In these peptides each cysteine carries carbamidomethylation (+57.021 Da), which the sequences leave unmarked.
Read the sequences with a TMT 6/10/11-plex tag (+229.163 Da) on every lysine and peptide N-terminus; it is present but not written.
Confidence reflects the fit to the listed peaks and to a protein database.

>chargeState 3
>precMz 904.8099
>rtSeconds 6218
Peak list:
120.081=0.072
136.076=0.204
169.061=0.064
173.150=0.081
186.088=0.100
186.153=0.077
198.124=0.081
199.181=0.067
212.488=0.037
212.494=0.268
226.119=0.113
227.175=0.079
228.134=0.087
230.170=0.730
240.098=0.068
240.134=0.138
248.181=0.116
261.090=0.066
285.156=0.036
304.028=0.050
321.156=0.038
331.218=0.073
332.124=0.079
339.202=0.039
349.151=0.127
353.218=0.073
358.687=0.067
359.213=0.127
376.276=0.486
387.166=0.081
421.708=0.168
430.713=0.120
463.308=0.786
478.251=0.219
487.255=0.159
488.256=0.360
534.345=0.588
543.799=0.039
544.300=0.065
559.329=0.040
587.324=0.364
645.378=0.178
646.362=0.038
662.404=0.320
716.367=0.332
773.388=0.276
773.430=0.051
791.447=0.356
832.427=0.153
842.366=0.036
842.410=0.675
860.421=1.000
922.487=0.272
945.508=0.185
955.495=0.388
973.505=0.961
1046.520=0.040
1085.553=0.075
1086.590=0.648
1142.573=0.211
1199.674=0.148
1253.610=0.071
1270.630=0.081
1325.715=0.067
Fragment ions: y1 (376.276), y2 (463.308), y3 (534.345), y4 (662.404), y5 (791.447), y6 (922.487), y7 (1085.553), y8 (1142.573), y9 (1270.630), b1 (359.213), b2 (488.256), b3 (587.324), b4 (716.367), b5 (773.388), b6 (860.421), b7 (973.505), b8 (1086.590), b9 (1199.674), y4-NH3 (645.378), y5-H2O (773.430), y9-NH3 (1253.610), b6-H2O (842.410), b7-H2O (955.495), b11-H2O (1325.715), a1 (331.218), a3 (559.329), a6 (832.427), a7 (945.508), int(QG) (186.088), int(LL-CO) (199.181), int(LL) (227.175), int(VQ) (228.134), int(ME) (261.090), int(VQG) (285.156), int(QGY) (349.151), immonium Y (136.076), intact tag (230.170)
ID: EEVEGSLLLGSVQGYMEQASK (firm)
PTMs: only the fixed ones
Molecular formula: C112[13C]8H196N26[15N]2O40S
Mass error: -0.5 ppm
Matched intensity: 82%
From protein: Apolipoprotein C-III (Apoc3, P33622)
Residues: 21-41
Protein's organism: Mus musculus
Observed mass: 2711.408 Da
Cleavage: one end was not made by the enzyme
Stretches of unproven order: G10-V12

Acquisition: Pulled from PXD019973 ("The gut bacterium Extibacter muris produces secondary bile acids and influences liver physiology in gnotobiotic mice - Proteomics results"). Taxon: Mus musculus. Conditions of this sample: material: liver. Proteolysis: trypsin. Spectra were acquired on Q Exactive HF.